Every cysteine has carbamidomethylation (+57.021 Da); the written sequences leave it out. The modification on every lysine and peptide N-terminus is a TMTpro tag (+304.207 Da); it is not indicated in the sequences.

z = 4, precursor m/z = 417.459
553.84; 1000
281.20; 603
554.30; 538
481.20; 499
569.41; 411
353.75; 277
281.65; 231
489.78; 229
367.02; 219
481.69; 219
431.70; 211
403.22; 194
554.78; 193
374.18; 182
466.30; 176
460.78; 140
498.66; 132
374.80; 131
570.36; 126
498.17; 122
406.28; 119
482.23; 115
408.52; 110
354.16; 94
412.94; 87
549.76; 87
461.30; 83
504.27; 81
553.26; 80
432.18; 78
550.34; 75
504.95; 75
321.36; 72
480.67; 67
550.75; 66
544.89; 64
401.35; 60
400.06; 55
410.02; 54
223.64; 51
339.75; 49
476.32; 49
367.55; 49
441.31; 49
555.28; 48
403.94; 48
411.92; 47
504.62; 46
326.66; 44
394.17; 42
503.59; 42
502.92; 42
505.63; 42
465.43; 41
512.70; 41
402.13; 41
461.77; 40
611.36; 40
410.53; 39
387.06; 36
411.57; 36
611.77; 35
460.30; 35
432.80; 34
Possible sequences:
* TYHVDAN(+0.98)DRDR (near certain)
Mods: deamidation on N7
Explained intensity: 46%
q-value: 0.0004
Order not shown by the fragments: A6-N7, D8-R11
Peak assignments:
553.84; 1000 b7^2
281.20; 603 y4^2
554.30; 538 unassigned
481.20; 499 y8^2
569.41; 411 b2
353.75; 277 b3^2
281.65; 231 unassigned
489.78; 229 unassigned
367.02; 219 unassigned
481.69; 219 unassigned
431.70; 211 y7^2
403.22; 194 b4^2
554.78; 193 unassigned
374.18; 182 y6^2
466.30; 176 unassigned
460.78; 140 b5^2
498.66; 132 unassigned
374.80; 131 unassigned
570.36; 126 b2+i
498.17; 122 unassigned
406.28; 119 b1
482.23; 115 unassigned
408.52; 110 unassigned
354.16; 94 unassigned
412.94; 87 unassigned
549.76; 87 y9^2
461.30; 83 unassigned
504.27; 81 unassigned
553.26; 80 unassigned
432.18; 78 unassigned
550.34; 75 unassigned
504.95; 75 unassigned
321.36; 72 unassigned
480.67; 67 unassigned
550.75; 66 unassigned
544.89; 64 unassigned
401.35; 60 unassigned
400.06; 55 unassigned
410.02; 54 unassigned
223.64; 51 unassigned
339.75; 49 unassigned
476.32; 49 unassigned
367.55; 49 unassigned
441.31; 49 unassigned
555.28; 48 unassigned
403.94; 48 unassigned
411.92; 47 unassigned
504.62; 46 unassigned
326.66; 44 unassigned
394.17; 42 unassigned
503.59; 42 unassigned
502.92; 42 unassigned
505.63; 42 unassigned
465.43; 41 unassigned
512.70; 41 unassigned
402.13; 41 unassigned
461.77; 40 unassigned
611.36; 40 unassigned
410.53; 39 unassigned
387.06; 36 unassigned
411.57; 36 unassigned
611.77; 35 unassigned
460.30; 35 unassigned
432.80; 34 unassigned

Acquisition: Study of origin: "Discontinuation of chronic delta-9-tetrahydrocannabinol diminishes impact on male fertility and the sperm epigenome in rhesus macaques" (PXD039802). Biological source: Macaca mulatta. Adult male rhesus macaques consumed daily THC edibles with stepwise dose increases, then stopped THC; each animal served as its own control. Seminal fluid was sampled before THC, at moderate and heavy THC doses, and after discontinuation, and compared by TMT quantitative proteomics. Experimental condition: run type: fraction series; material: seminal fluid; mixed conditions: pre-THC, moderate THC, heavy THC and post-discontinuation samples plus pooled reference. Proteins were subjected to digestion with trypsin. Spectra from Orbitrap Fusion. Fragment tolerance: 0.5 m/z.